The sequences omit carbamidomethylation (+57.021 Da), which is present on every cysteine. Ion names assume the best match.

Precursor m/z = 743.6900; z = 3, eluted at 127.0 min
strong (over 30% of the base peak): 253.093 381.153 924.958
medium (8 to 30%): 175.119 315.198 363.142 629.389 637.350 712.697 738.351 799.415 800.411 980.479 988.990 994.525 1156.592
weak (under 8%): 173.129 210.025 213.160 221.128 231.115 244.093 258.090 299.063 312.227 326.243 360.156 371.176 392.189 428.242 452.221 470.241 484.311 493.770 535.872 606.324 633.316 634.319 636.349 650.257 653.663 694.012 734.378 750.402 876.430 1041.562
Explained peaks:
175.119: y1
629.389: y6
315.198: y6(2+)
493.770: y9(2+)
876.430: y15(2+)
924.958: y16(2+)
988.990: y17(2+)
253.093: b2
381.153: b3
428.242: y4-NH3
980.479: y17-NH3(2+)
363.142: b3-H2O
213.160: int IV
258.090: int PC
371.176: int PCI
470.241: int PCIV
Putative IDs:
1) DHQPCIVFMDEIDAIGGRR: fairly high, 90%
Modifications: only the fixed ones | Calculated mass: 2228.0467 Da | Error: +0.7 ppm | Matched intensity: 62% | Backbone bonds with an ion: 6 of 18 | Source protein: Probable 26S proteasome regulatory subunit 10B (rpt-4, O17071) | Measured neutral mass: 2228.048 Da | Stretches of unproven order: D1-H2, C5-D10, E11-D13, A14-R18

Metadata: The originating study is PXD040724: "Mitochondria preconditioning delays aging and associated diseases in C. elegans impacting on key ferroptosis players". Sample species: Caenorhabditis elegans. Sample details: material: whole worms; extract: tryptic digest of worm lysate. Digestion enzyme: trypsin. MS instrument: Q Exactive.